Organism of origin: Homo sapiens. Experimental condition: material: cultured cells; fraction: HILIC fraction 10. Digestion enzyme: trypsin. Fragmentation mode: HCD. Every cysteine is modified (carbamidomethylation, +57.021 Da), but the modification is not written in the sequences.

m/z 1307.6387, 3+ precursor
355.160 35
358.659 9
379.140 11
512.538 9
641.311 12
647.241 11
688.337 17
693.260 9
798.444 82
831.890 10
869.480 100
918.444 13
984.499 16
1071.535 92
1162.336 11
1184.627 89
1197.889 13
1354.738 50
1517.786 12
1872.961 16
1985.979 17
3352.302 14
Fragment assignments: 798.444 (y7), 869.480 (y8), 984.499 (y9), 1071.535 (y10), 1184.627 (y11), 1354.738 (y13), 1517.786 (y14), 1985.979 (y18), 918.444 (b8), 355.160 (int(PEQ)), 379.140 (int(ACF))
Candidate: AMCTDLLLACFICPAVVNPEQYGIISDAPINEVAR
Estimated confidence: fairly confident
Chemical formula: C171H274N44O53S4; Precursor error: -1.0 ppm; Intensity explained: 80%; Cleavages seen: 9 of 34; Organism: Homo sapiens; Order not shown by the fragments: A1-L8, A9-V17, N18-Q21, G23-I24, P29-R35